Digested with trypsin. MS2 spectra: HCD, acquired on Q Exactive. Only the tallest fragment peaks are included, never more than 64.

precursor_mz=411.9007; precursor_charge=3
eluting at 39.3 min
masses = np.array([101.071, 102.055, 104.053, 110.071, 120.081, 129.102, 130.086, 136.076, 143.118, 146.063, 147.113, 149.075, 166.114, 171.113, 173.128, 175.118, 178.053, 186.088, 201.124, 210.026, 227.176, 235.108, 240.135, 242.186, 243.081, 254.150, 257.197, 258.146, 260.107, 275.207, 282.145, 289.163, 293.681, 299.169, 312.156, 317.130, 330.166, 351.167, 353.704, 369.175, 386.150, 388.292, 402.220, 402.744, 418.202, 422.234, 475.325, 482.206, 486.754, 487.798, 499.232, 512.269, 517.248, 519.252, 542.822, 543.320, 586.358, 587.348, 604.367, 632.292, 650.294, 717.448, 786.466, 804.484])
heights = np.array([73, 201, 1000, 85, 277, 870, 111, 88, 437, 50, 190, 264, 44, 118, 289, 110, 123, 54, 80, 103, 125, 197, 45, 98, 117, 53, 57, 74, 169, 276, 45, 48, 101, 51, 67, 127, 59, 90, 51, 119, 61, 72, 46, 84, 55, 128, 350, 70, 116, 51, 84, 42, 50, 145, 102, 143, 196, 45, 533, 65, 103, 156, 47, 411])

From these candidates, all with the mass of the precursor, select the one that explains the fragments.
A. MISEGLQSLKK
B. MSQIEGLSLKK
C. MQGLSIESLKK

The peptide is MQGLSIESLKK (C).

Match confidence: 99%
Peaks accounted for:
101.07,imm Q
102.06,imm E
104.05,imm M
129.10,y1-H2O
130.09,y1-NH3
143.12,internal-GL-CO
147.11,y1
171.11,internal-GL
173.13,internal-LS-CO
186.09,internal-QG
201.12,internal-LS
240.14,internal-GLS-H2O
242.19,internal-LK
243.08,b2-NH3
257.20,y2-H2O
258.15,internal-GLS
260.11,b2
275.21,y2
293.68,y5-H2O++
299.17,internal-QGL
312.16,internal-SIE-H2O
317.13,b3
330.17,internal-SIE
388.29,y3
402.74,y7++
475.33,y4
487.80,y9++
499.23,b5-H2O
517.25,b5
542.82,y10-H2O++
543.32,y10-NH3++
586.36,y5-H2O
604.37,y5
717.45,y6
786.47,y7-H2O
804.48,y7